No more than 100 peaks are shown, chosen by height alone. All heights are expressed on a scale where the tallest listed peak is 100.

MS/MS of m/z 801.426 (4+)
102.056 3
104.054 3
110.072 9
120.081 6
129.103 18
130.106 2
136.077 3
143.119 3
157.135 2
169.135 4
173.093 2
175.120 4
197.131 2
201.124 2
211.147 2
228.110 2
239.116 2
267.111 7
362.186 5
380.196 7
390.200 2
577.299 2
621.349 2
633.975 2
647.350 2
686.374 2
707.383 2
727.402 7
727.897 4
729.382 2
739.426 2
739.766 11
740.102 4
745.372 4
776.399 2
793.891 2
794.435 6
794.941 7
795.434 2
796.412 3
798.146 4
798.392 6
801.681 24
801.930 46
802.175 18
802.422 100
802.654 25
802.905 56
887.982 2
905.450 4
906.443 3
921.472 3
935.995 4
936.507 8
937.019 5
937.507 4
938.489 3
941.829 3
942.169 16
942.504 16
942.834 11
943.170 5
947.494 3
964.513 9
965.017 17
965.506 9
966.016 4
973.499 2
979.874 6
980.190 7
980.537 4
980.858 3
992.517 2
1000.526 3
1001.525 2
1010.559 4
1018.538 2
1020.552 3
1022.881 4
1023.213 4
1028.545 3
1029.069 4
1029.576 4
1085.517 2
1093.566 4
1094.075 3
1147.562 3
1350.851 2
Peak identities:
- 175.120: y1
- 794.435: y14++
- 935.995: y16++
- 964.513: y17++
- 1028.545: y18++
- 941.829: y25+++
- 267.111: b2
- 380.196: b3
- 647.350: b6
- 776.399: b7
- 905.450: b8
- 1018.538: b9
- 1147.562: b10
- 362.186: b3-H2O
- 1000.526: b9-H2O
- 239.116: a2
- 102.056: imm. E
- 110.072: imm. H
- 120.081: imm. F
- 794.941: y14++ isotope
- 965.017: y17++ isotope
- 1001.525: b9-H2O isotope
Ranked matches: {"HEIPAVEELEKGPWPSFVADAKQEALRR": "90%"}
Mods: none; Observed mass: 3201.675 Da; Residues the ladder does not order: H1-E2, P4-V6, P13-W14, P15-R27

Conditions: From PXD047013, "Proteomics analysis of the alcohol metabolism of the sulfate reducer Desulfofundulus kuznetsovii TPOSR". The biological material was derived from Desulfofundulus sp. TPOSR. The sample: strain: TPOSR (DSM 110707); genome: GCF_011393055.1; material: cells; treatment: methanol (20 mM) as electron donor; time: mid-exponential phase. The digesting enzyme was trypsin. Acquisition: HCD on Orbitrap Exploris 480.